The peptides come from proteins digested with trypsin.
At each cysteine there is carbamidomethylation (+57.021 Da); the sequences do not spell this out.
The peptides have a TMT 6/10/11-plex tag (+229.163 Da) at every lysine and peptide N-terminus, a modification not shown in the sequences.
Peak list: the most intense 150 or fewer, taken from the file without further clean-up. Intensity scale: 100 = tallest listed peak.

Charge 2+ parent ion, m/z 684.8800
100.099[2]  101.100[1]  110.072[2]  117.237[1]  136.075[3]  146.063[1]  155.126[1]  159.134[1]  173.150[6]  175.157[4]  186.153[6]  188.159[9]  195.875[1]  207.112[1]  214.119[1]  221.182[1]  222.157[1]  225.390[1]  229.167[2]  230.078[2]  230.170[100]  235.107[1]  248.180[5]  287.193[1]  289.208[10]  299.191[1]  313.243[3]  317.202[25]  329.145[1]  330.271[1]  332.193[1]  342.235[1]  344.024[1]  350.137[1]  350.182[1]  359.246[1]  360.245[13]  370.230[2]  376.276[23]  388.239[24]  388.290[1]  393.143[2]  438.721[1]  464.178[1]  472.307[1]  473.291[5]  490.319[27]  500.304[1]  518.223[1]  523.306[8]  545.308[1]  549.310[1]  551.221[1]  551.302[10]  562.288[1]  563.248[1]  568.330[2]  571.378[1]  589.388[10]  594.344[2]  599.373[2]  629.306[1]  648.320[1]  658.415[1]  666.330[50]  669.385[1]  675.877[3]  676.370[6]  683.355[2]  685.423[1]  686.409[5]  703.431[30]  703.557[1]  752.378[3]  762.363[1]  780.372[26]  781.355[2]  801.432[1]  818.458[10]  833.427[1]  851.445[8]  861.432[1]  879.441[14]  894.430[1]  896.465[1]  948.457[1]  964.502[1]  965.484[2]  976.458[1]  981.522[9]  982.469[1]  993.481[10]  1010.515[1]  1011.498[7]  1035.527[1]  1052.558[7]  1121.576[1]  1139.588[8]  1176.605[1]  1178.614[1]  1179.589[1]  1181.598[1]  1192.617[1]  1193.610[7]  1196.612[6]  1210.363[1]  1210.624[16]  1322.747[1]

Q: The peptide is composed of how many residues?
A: Residue count: 8.

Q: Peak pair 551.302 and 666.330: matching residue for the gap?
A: Gap 115.028: aspartate (D), residue mass 115.027.

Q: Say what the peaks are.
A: 376.28 is y1 +K, 490.32 is y2 +N, 589.39 is y3 +V, 703.43 is y4 +N, 818.46 is y5 +D, 981.52 is y6 +Y, 1052.56 is y7 +A, 317.20 is b1 +S, 388.24 is b2 +A, 551.30 is b3 +Y, 666.33 is b4 +D, 780.37 is b5 +N, 879.44 is b6 +V, 993.48 is b7 +N, 359.25 is y1-NH3, 472.31 is y2-H2O, 473.29 is y2-NH3, 571.38 is y3-H2O, 685.42 is y4-H2O, 801.43 is y5-NH3, 964.50 is y6-NH3, 1035.53 is y7-NH3, 370.23 is b2-H2O, 648.32 is b4-H2O, 762.36 is b5-H2O, 861.43 is b6-H2O, 976.46 is b7-NH3, 289.21 is a1, 360.25 is a2, 523.31 is a3, 752.38 is a5, 851.45 is a6, 965.48 is a7, 675.88 is p-H2O^2, 676.37 is p-NH3^2, 207.11 is internal AY-CO, 214.12 is internal NV, 230.08 is internal DN, 235.11 is internal AY, 329.15 is internal DNV, 350.14 is internal AYD, 393.14 is internal YDN, 464.18 is internal AYDN, 136.08 is imm(Y), 230.17 is whole tag

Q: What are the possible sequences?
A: {"SAYDNVNK": "99%"}

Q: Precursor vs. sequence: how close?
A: Expected m/z 684.8798; deviation +0.3 ppm.

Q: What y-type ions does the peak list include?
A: y1, y2, y3, y4, y5, y6 and y7.

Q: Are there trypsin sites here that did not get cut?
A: Zero.

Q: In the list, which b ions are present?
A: b1, b2, b3, b4, b5, b6 and b7.